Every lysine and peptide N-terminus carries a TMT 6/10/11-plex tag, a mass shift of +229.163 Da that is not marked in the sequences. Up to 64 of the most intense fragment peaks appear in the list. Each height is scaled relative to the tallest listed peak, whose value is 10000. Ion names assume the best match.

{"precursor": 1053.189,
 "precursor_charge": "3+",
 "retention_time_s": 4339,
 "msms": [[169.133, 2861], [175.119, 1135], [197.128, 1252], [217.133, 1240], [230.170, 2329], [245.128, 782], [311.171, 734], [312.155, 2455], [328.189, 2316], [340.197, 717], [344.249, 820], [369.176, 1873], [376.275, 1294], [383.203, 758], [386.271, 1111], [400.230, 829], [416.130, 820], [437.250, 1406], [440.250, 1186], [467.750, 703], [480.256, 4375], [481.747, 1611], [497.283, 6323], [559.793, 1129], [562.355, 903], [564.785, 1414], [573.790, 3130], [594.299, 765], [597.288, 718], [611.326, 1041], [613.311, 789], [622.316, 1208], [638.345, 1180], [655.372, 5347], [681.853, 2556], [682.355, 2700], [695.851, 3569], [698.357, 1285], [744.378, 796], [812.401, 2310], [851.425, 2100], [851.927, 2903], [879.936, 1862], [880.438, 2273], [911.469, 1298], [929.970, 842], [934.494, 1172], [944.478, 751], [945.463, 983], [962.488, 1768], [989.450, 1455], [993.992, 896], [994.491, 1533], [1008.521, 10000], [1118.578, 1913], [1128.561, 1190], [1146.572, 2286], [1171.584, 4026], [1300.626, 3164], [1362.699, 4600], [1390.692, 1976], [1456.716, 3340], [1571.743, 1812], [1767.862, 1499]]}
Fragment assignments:
- 175.12: y1
- 400.23: y3
- 497.28: y4
- 611.33: y5
- 698.36: y6
- 812.40: y7
- 911.47: y8
- 1008.52: y9
- 1171.58: y10
- 1300.63: y11
- 1456.72: y13
- 1571.74: y14
- 1767.86: y16
- 386.27: b1
- 655.37: b4
- 328.19: b4^2
- 962.49: b7
- 481.75: b7^2
- 1146.57: b9
- 573.79: b9^2
- 622.32: b10^2
- 1390.69: b11
- 695.85: b11^2
- 744.38: b12^2
- 851.43: b14^2
- 879.94: b15^2
- 993.99: b17^2
- 383.20: y3-17
- 480.26: y4-17
- 594.30: y5-17
- 638.35: b4-17
- 944.48: b7-18
- 945.46: b7-17
- 1128.56: b9-18
- 564.79: b9-18^2
- 613.31: b10-18^2
- 934.49: a7
- 1118.58: a9
- 1362.70: a11
- 169.13: internal PV-28
- 197.13: internal PV
- 217.13: internal PF-28
- 245.13: internal PF
- 311.17: internal PVN
- 312.16: internal PVD
- 369.18: internal SPSP
- 597.29: internal PVDGVE
- 230.17: whole tag
- 851.93: b14^2 M+1
- 880.44: b15^2 M+1
- 994.49: b17^2 M+1
Peptide: RGPDYGSPSPFPVDGVEYPVNSNPPQR (prob. 0.99)
Mods: only the fixed ones
Calculated mass: 3156.5468 Da
Intensity explained: 87%
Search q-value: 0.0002
Observed mass: 3156.545 Da

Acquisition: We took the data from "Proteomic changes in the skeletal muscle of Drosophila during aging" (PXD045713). Taxonomy: Drosophila melanogaster. Experimental condition: run type: fraction series; strain: w1118; material: thorax (skeletal muscle), male; mixed conditions: age 1 week and 8 weeks; fraction: 12. Peptides were generated by digestion with trypsin. The fragmentation method was HCD, and the measurements were made on Orbitrap Fusion.